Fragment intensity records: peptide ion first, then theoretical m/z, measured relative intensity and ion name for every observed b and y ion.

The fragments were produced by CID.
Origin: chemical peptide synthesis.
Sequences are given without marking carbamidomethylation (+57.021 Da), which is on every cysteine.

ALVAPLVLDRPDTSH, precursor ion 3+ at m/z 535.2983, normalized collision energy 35
156.077	1	y1
185.128	10	b2
230.095	1	y4 2+
243.109	1	y2
278.622	1	y5 2+
284.197	8	b3
344.156	1	y3
355.234	6	b4
414.186	1	y7 2+
452.287	1	b5
459.183	1	y4
470.728	1	y8 2+
520.262	1	y9 2+
524.829	1	b10 2+
556.236	1	y5
565.371	1	b6
573.356	1	b11 2+
576.804	1	y10 2+
625.330	34	y11 2+
630.869	1	b12 2+
660.849	38	y12 2+
664.439	1	b7
681.393	1	b13 2+
710.383	100	y13 2+
724.909	1	b14 2+
766.925	1	y14 2+
777.523	1	b8
827.364	1	y7
892.550	1	b9
940.448	1	y8
1039.517	1	y9
1048.651	1	b10

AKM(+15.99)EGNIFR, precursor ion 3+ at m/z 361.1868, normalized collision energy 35
161.597	1	y2 2+
174.091	1	b3 2+
175.119	10	y1
200.139	5	b2
218.139	14	y3 2+
238.612	3	b4 2+
267.123	9	b5 2+
275.161	7	y4 2+
303.672	3	y5 2+
322.187	100	y2
324.145	14	b6 2+
347.175	3	b3
368.193	2	y6 2+
380.687	11	b7 2+
435.271	37	y3
441.711	7	y7 2+
454.221	1	b8 2+
476.217	6	b4
505.758	8	y8 2+
533.239	7	b5
549.314	7	y4
606.336	1	y5
647.282	10	b6
735.378	1	y6
760.366	1	b7

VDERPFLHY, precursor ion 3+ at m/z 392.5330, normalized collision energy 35
160.074	1	y2 2+
182.081	8	y1
215.103	9	b2
250.627	2	b4 2+
290.150	1	y4 2+
299.153	1	b5 2+
319.140	2	y2
338.676	2	y5 2+
344.145	1	b3
372.687	1	b6 2+
416.727	3	y6 2+
429.229	1	b7 2+
432.224	2	y3
481.248	56	y7 2+
497.759	10	b8 2+
500.246	1	b4
538.762	100	y8 2+
579.293	1	y4
597.299	1	b5
676.345	1	y5
744.367	1	b6
832.446	1	y6
857.452	1	b7

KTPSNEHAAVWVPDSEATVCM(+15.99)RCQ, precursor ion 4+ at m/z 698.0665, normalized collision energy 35
230.150	1	b2
232.108	1	y3 2+
289.144	3	b8 3+
305.625	3	y4 2+
307.107	4	y2
327.203	1	b3
329.164	1	b6 2+
345.845	1	b10 3+
385.641	15	y5 2+
407.872	7	b11 3+
414.235	6	b4
433.212	3	b8 2+
435.175	6	y6 2+
440.895	2	b12 3+
463.208	12	y3
468.730	6	b9 2+
473.246	1	b13 3+
485.699	12	y7 2+
518.265	31	b10 2+
521.217	11	y8 2+
528.278	1	b5
540.599	8	b15 3+
583.613	12	b16 3+
585.739	8	y9 2+
607.292	14	b17 3+
610.244	23	y4
611.304	27	b11 2+
629.255	7	y10 2+
640.974	28	b18 3+
657.320	9	b6
660.838	100	b12 2+
673.997	23	b19 3+
686.768	94	y11 2+
709.365	3	b13 2+
711.649	5	y18 3+
727.341	16	b20 3+
735.294	11	y12 2+
766.878	20	b14 2+
770.274	91	y5
776.353	5	b21 3+
794.379	5	b7
810.394	9	b15 2+
821.688	7	y21 3+
828.386	37	b22 3+
854.039	24	y22 3+
865.416	6	b8
869.343	28	y6
874.916	40	b16 2+
877.868	3	y14 2+
887.721	20	y23 3+
910.434	39	b17 2+
927.403	5	y15 2+
936.453	3	b9
960.958	24	b18 2+
970.390	12	y7
998.440	3	y17 2+
1010.492	20	b19 2+
1035.522	4	b10
1041.427	5	y8
1090.507	1	b20 2+
1131.490	1	y19 2+
1170.470	8	y9
1188.512	3	y20 2+
1221.601	2	b11
1257.502	1	y10
1280.554	1	y22 2+
1320.670	2	b12
1322.091	1	b23 2+
1372.529	1	y11
1469.582	1	y12

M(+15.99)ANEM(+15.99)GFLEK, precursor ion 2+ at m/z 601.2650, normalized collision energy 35
219.080	29	b2
276.155	28	y2
297.168	1	y5 2+
333.123	15	b3
370.686	2	y6 2+
389.239	57	y3
435.207	3	y7 2+
462.165	20	b4
492.229	16	y8 2+
527.747	10	y9 2+
536.308	13	y4
593.329	78	y5
609.201	4	b5
666.222	4	b6
740.365	44	y6
813.291	17	b7
869.407	55	y7
926.375	14	b8
983.450	100	y8
1054.487	17	y9
1055.417	27	b9

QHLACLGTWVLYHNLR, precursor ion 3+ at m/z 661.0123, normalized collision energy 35
266.125	2	b2
270.156	4	y4 2+
288.203	3	y2
351.688	4	y5 2+
362.184	20	b6 2+
379.209	2	b3
390.695	2	b7 2+
402.246	19	y3
408.230	12	y6 2+
441.219	6	b8 2+
450.246	3	b4
534.258	3	b9 2+
539.305	28	y4
550.804	8	y8 2+
583.792	5	b10 2+
601.327	9	y9 2+
629.838	45	y10 2+
640.334	17	b11 2+
686.380	34	y11 2+
702.368	28	y5
721.866	2	b12 2+
723.361	5	b6
766.396	62	y12 2+
780.382	2	b7
790.396	2	b13 2+
801.914	84	y13 2+
815.452	24	y6
847.417	5	b14 2+
858.456	100	y14 2+
881.430	8	b8
914.521	10	y7
1067.509	1	b9
1100.600	3	y8
1166.578	1	b10
1201.648	1	y9
1258.669	1	y10
1442.725	1	b12

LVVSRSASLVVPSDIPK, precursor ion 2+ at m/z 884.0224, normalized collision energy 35
312.228	1	b3
357.250	11	y3
399.260	2	b4
457.277	1	b9 2+
472.277	1	y4
484.295	2	y9 2+
506.811	1	b10 2+
555.361	2	b5
556.345	2	b11 2+
559.309	4	y5
563.329	1	y11 2+
604.872	1	b12 2+
606.845	1	y12 2+
642.393	1	b6
648.388	1	b13 2+
656.361	56	y6
705.901	1	b14 2+
713.430	3	b7
728.412	2	y14 2+
755.430	15	y7
762.443	2	b15 2+
777.946	3	y15 2+
800.462	3	b8
827.480	1	y16 2+
854.498	8	y8
913.547	8	b9
967.582	2	y9
1012.615	27	b10
1054.614	2	y10
1111.683	100	b11
1125.651	1	y11
1208.736	1	b12
1212.683	4	y12
1295.768	1	b13
1410.795	43	b14
1455.817	1	y14
1523.879	60	b15
1554.885	1	y15
1620.932	1	b16

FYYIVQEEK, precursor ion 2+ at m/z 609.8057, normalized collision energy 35
267.132	1	y4 2+
276.155	6	y2
311.139	36	b2
373.208	2	y6 2+
405.198	30	y3
454.740	14	y7 2+
474.202	32	b3
533.257	24	y4
536.271	8	y8 2+
587.286	36	b4
632.325	40	y5
686.355	14	b5
745.409	38	y6
814.413	9	b6
908.472	100	y7
943.456	24	b7
1071.536	3	y8
1072.499	16	b8

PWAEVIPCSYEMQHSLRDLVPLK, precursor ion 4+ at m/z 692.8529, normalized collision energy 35
260.197	3	y2
284.139	16	b2
285.205	5	y5 2+
355.176	8	b3
357.250	15	y3
393.240	2	y10 3+
435.926	1	y11 3+
456.318	3	y4
477.311	2	y8 2+
484.219	11	b4
520.827	12	y9 2+
569.402	7	y5
583.287	39	b5
589.356	9	y10 2+
605.986	11	y15 3+
653.385	14	y11 2+
659.329	6	y16 3+
684.429	27	y6
696.372	3	b6
718.906	15	y12 2+
729.375	21	y18 3+
762.398	6	y19 3+
783.427	19	y13 2+
793.424	6	b7
804.721	9	b20 3+
805.412	15	y20 3+
829.091	42	y21 3+
837.072	8	b21 3+
840.530	5	y7
864.879	21	b14 2+
864.959	21	y14 2+
874.766	11	b22 3+
908.395	68	b15 2+
908.475	68	y15 2+
953.455	4	b8
953.614	4	y8
964.937	6	b16 2+
988.490	27	y16 2+
1037.016	100	y17 2+
1040.487	3	b9
1040.646	3	y9
1042.988	1	b17 2+
1093.558	4	y18 2+
1100.501	2	b18 2+
1143.093	4	y19 2+
1157.043	1	b19 2+
1177.705	1	y10
1203.550	1	b10
1207.614	3	y20 2+
1332.593	1	b11
1565.847	1	y13

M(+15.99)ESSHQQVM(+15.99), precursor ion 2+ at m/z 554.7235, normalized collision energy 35
166.053	25	y1
265.122	27	y2
277.085	14	b2
364.117	3	b3
373.169	3	y6 2+
393.180	6	y3
422.666	14	b7 2+
451.149	6	b4
472.201	36	b8 2+
481.206	19	y8 2+
521.239	6	y4
588.208	10	b5
658.298	2	y5
716.267	12	b6
745.330	3	y6
832.362	13	y7
844.325	50	b7
943.394	100	b8
961.404	5	y8

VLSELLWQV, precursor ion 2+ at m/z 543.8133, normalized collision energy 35
213.160	1	b2
246.145	16	y2
300.192	5	b3
429.234	6	b4
432.224	87	y3
655.403	100	b6
658.392	7	y5
787.435	7	y6
841.482	19	b7
874.467	2	y7
969.540	15	b8